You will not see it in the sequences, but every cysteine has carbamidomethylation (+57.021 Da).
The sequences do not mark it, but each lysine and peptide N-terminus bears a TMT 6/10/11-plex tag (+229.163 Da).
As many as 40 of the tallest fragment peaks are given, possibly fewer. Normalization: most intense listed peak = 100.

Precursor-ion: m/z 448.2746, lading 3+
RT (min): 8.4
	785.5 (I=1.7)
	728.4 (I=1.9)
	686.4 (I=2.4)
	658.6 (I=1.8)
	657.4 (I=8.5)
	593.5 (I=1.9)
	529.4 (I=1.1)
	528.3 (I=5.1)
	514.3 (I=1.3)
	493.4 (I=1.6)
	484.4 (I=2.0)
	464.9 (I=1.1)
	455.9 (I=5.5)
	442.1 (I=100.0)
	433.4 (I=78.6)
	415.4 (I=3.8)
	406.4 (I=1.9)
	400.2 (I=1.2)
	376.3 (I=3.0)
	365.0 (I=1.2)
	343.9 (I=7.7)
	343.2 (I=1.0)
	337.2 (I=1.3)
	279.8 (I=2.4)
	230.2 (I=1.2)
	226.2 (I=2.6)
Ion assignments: y1 +K = 376.3, y2 +G = 433.4, y5 +AT(-18.01)V = 686.4, y5++ = 343.9, b3 +LGQ = 528.3, b4 +E = 657.4, b5 +A = 728.4, b7++ +T(-18.01)V = 455.9, y2-H2O = 415.4, prec-H2O+++ = 442.1, b3 isotope = 529.4, b4 isotope = 658.6
ID: LGQEAT(-18.01)VGK (0.90)
PTMs: dehydration on T6
Error: -0.2 ppm
Intensity explained: 91%
Backbone bonds with an ion: 5 of 8
Precursor neutral mass: 1341.802 Da
Residues whose order the peaks leave open: L1-Q3, T6-V7

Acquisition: Biological source: Homo sapiens. The study evaluates how the choice of heating temperatures affects the sensitivity of the proteome integral solubility alteration (PISA) thermal shift assay. Human cell line lysate was treated with a ligand (here 10 mM NAD) or control, heated at selected temperatures (52 and 54 °C), and the soluble fractions were compared by TMT-based quantitative proteomics. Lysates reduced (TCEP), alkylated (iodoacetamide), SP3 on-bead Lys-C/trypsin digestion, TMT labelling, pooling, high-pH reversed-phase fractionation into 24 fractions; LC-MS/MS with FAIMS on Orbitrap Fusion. Sample conditions: material: cell line lysate. Enzymatic digestion was performed using trypsin. These are CID spectra acquired on Orbitrap Fusion. Fragments were measured at unit resolution, so match them within 0.5 m/z.